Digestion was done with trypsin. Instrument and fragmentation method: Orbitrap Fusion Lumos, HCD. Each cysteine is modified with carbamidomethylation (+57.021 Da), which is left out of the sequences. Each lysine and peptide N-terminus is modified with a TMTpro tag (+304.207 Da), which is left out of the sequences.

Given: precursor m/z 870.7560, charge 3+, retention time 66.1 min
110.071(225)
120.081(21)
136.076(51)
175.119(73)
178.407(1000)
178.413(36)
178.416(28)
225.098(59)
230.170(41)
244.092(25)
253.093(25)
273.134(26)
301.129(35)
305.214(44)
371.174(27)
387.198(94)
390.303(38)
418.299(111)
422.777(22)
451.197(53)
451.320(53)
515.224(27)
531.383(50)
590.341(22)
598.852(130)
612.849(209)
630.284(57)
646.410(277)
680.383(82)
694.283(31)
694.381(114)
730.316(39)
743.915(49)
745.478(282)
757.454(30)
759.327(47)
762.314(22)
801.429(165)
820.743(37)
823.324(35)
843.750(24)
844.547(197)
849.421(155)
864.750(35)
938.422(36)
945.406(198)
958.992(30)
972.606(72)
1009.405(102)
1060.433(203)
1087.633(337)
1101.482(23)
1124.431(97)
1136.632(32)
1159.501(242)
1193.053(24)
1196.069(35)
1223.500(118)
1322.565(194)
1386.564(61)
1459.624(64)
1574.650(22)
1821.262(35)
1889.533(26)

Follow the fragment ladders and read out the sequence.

Precursor m/z 870.7560, charge 3+, neutral mass 2609.246 Da.

Take water plus a proton (19.018) as the start and read the y series from the C-terminus:
y1 175.119: +156.101 = R
y3 451.197: +276.078 = a gap (could be E + M(+15.99), in either order)
y5 694.283: +243.086 = a gap (could be D + Q, or E + N, or G + W, in either order)
y6 823.324: +129.041 = E
y7 1009.405: +186.081 = W
y8 1124.431: +115.026 = D
y9 1223.500: +99.069 = V
y10 1386.564: +163.064 = Y
From the last y ion up to MH+: 1223.69 = a gap (residues unknown)

Stepping through the b ions from the N-terminus, beginning from a proton (1.007):
b1 418.299: +417.292 = L/I with the terminal +304.21
b2 531.383: +113.084 = L/I
b3 646.410: +115.027 = D
b4 745.478: +99.068 = V
b5 844.547: +99.069 = V
b6 972.606: +128.059 = Q
b7 1087.633: +115.027 = D

Between the cleavages of b 1087.633 and y 1386.564, by the precursor mass: 137.06 = H

Partial sequence: LLDVVQDHYVDWE[gap 243.086][gap 276.078]R. L stands for leucine or isoleucine, which have the same mass.

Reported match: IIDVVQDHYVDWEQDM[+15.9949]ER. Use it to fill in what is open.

QD accounts for the 243.086 gap (calc. 243.086).
M[+15.9949]E accounts for the 276.078 gap (calc. 276.078).
The whole peptide comes to 2609.239 Da, against 2609.246 measured.

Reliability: 99%
Peaks accounted for:
- immonium H, 110.071
- immonium Y, 136.076
- y1, 175.119
- internal DH-CO, 225.098
- internal QD, 244.092
- internal DH, 253.093
- internal HY-CO, 273.134
- internal HY, 301.129
- cleaved tag, 305.214
- y3-CH4SO, 387.198
- a1, 390.303
- b1, 418.299
- y3, 451.197
- internal DHYV, 515.224
- b2, 531.383
- b8++, 612.849
- y5-CH4SO, 630.284
- b3, 646.410
- y5, 694.283
- b9++, 694.381
- y11-CH4SO++, 730.316
- b10++, 743.915
- b4, 745.478
- y6-CH4SO, 759.327
- y11++, 762.314
- b11++, 801.429
- y6, 823.324
- b5, 844.547
- p-CH4SO+++, 849.421
- p-H2O+++, 864.750
- y7-CH4SO, 945.406
- b13++, 958.992
- b6, 972.606
- y7, 1009.405
- y8-CH4SO, 1060.433
- b7, 1087.633
- y8, 1124.431
- y9-CH4SO, 1159.501
- y9, 1223.500
- y10-CH4SO, 1322.565
- y10, 1386.564
- y11-CH4SO, 1459.624
- y12-CH4SO, 1574.650